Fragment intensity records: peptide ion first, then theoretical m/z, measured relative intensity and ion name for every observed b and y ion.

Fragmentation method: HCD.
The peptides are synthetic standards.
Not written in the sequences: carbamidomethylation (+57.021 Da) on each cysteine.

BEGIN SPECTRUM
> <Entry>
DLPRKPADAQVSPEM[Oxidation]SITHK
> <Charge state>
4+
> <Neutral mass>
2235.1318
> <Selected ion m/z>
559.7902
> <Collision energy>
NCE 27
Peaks
147.113  17 = y1+
229.118  24 = b2+
284.172  12 = y2+
293.171  8 = y5++
366.689  32 = y6++
385.219  28 = y3+
426.898  40 = b12+++
447.246  15 = b8++
479.737  98 = y8++
482.272  30 = b4+
482.764  16 = b9++
498.303  14 = y4+
502.263  3 = b14+++
523.253  24 = y9++
542.931  3 = y15+++
546.793  60 = b10++
572.787  10 = y10++
580.286  7 = b16+++
585.336  66 = y5+
596.328  56 = b11++
610.367  4 = b5+
639.844  100 = b12++
670.014  34 = y18+++
672.335  8 = y12++
697.349  4 = b19+++
732.371  50 = y6+
752.891  56 = b14++
826.409  9 = b15++
861.413  15 = y7+
869.925  8 = b16++
893.484  3 = b8+
958.466  39 = y8+
1045.498  6 = y9+
1045.520  6 = b19++
END SPECTRUM

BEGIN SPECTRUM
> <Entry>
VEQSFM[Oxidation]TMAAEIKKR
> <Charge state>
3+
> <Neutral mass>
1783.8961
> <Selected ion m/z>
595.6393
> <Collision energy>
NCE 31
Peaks
175.119  53 = y1+
229.118  78 = b2+
272.700  6 = y4++
303.214  10 = y2+
357.177  11 = b3+
372.740  7 = y6++
408.259  17 = y7++
431.309  19 = y3+
444.209  4 = b4+
473.779  20 = y8++
524.303  33 = y9++
544.393  16 = y4+
597.820  51 = y10++
671.354  42 = y11++
673.436  19 = y5+
714.871  100 = y12++
744.473  33 = y6+
778.900  84 = y13++
815.510  55 = y7+
843.421  39 = y14++
946.550  23 = y8+
1047.598  25 = y9+
1194.633  6 = y10+
END SPECTRUM

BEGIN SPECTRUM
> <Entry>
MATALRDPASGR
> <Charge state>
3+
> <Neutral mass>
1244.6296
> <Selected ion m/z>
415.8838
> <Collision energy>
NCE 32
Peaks
175.119  10 = y1+
203.085  12 = b2+
232.140  2 = y2+
244.135  3 = y5++
301.648  1 = y6++
304.133  2 = b3+
319.172  7 = y3+
379.699  3 = y7++
380.195  1 = b7++
390.210  3 = y4+
436.241  13 = y8++
464.239  1 = b9++
471.759  27 = y9++
487.262  100 = y5+
522.283  95 = y10++
557.802  88 = y11++
602.289  9 = y6+
759.382  1 = b7+
END SPECTRUM

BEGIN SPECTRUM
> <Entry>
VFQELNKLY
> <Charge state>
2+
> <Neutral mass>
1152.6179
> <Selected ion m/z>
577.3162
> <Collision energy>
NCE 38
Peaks
182.081  100 = y1+
247.144  61 = b2+
295.165  30 = y2+
375.203  29 = b3+
423.260  64 = y3+
504.245  30 = b4+
537.303  28 = y4+
650.387  19 = y5+
779.430  23 = y6+
859.467  7 = b7+
907.488  8 = y7+
972.551  8 = b8+
1054.557  6 = y8+
END SPECTRUM

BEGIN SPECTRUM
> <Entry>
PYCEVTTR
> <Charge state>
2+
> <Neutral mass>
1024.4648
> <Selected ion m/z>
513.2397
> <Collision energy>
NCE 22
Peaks
175.119  4 = y1+
261.123  43 = b2+
276.167  4 = y2+
377.214  13 = y3+
383.182  8 = y6++
421.154  19 = b3+
464.713  11 = y7++
476.283  14 = y4+
550.197  9 = b4+
605.325  26 = y5+
649.265  5 = b5+
750.313  1 = b6+
765.356  100 = y6+
928.419  35 = y7+
END SPECTRUM

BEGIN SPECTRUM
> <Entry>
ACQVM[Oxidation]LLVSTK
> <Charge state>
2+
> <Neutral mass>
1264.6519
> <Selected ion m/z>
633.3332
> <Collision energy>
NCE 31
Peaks
147.113  19 = y1+
232.075  91 = b2+
248.160  20 = y2+
335.193  100 = y3+
360.134  45 = b3+
404.236  2 = y7++
434.261  61 = y4+
459.202  15 = b4+
517.799  4 = y9++
547.345  34 = y5+
597.815  28 = y10++
606.237  6 = b5+
660.429  39 = y6+
719.321  10 = b6+
807.464  75 = y7+
832.406  11 = b7+
906.533  80 = y8+
931.474  2 = b8+
1034.591  77 = y9+
END SPECTRUM

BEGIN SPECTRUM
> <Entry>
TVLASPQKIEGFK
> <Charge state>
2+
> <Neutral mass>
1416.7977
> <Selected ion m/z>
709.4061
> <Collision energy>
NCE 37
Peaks
147.113  100 = y1+
201.123  84 = b2+
314.207  27 = b3+
351.203  10 = y3+
385.245  7 = b4+
473.771  21 = y8++
480.245  11 = y4+
517.287  18 = y9++
593.329  16 = y5+
609.348  7 = y11++
721.424  21 = y6+
946.536  40 = y8+
1033.568  23 = y9+
1104.605  18 = y10+
1217.689  11 = y11+
END SPECTRUM

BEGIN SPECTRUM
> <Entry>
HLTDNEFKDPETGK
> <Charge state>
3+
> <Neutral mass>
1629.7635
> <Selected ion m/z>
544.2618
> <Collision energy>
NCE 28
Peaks
147.113  10 = y1+
204.134  13 = y2+
251.150  42 = b2+
266.142  1 = y5++
291.138  1 = b5++
305.182  27 = y3+
323.656  2 = y6++
352.198  4 = b3+
355.659  3 = b6++
387.703  10 = y7++
434.225  2 = y4+
461.237  32 = y8++
467.225  18 = b4+
493.241  1 = b8++
525.759  2 = y9++
531.277  100 = y5+
550.754  83 = b9++
581.268  16 = b5+
582.780  28 = y10++
599.280  2 = b10++
640.294  5 = y11++
646.304  36 = y6+
663.802  17 = b11++
690.818  60 = y12++
710.310  44 = b6+
714.326  7 = b12++
742.836  7 = b13++
747.360  36 = y13++
774.399  24 = y7+
857.379  19 = b7+
921.468  9 = y8+
985.474  2 = b8+
1100.501  2 = b9+
END SPECTRUM

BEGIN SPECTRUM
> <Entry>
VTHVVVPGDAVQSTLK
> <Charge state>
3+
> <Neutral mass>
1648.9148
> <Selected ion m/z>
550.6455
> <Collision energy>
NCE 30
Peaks
147.113  19 = y1+
201.123  9 = b2+
260.197  11 = y2+
338.182  18 = b3+
361.245  6 = y3+
366.724  4 = b7++
373.724  3 = y7++
437.251  43 = b4+
448.277  26 = y4+
452.748  8 = b9++
488.267  10 = b10++
508.275  92 = y10++
536.319  89 = b5+
576.335  71 = y5+
635.388  100 = b6+
645.346  5 = b13++
675.404  45 = y6+
746.441  23 = y7+
861.468  18 = y8+
904.489  17 = b9+
918.489  36 = y9+
975.526  21 = b10+
1015.542  15 = y10+
END SPECTRUM